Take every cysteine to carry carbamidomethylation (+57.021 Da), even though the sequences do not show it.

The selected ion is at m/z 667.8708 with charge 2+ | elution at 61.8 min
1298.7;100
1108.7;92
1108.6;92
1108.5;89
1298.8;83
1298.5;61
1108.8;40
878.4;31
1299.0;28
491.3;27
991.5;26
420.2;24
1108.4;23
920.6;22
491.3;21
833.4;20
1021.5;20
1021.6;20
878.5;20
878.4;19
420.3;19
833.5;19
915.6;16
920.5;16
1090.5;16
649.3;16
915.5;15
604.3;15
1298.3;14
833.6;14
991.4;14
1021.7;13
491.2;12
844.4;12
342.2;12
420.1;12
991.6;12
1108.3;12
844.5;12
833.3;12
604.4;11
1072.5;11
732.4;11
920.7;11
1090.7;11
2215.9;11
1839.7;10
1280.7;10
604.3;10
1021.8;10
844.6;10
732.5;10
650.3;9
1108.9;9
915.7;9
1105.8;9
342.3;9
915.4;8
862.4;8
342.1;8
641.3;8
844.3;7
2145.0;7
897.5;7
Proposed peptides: {"LISTSTQIACLK": "90%"}
Mods: only the fixed ones; Intensity explained: 21%; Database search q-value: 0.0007; Observed mass: 1333.727 Da; Residues whose order the peaks leave open: C10-K12
Identified fragments:
- 420.2: y3
- 491.3: y4
- 604.3: y5
- 732.4: y6
- 833.4: y7
- 920.6: y8
- 1021.5: y9
- 1108.7: y10
- 844.4: b8
- 915.6: b9
- 1090.5: y10-H2O
- 897.5: b9-H2O

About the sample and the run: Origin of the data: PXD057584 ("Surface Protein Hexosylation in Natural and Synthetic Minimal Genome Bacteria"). The study's record names Mycoplasmoides genitalium G37 and Mycoplasma mycoides subsp. capri str. GM12. Sample conditions: strain: JCVI-Syn3A; material: membrane-enriched cell fraction; genotype: synthetic minimal genome; medium: SP4 medium with 3 mg/mL maltose; time: stationary phase; extract: trypsin/Lys-C digest, C18 cleanup. Enzymatic digestion was performed using trypsin. The measurements were made on LTQ Orbitrap Velos Pro. Fragment m/z values are accurate only to about 0.5.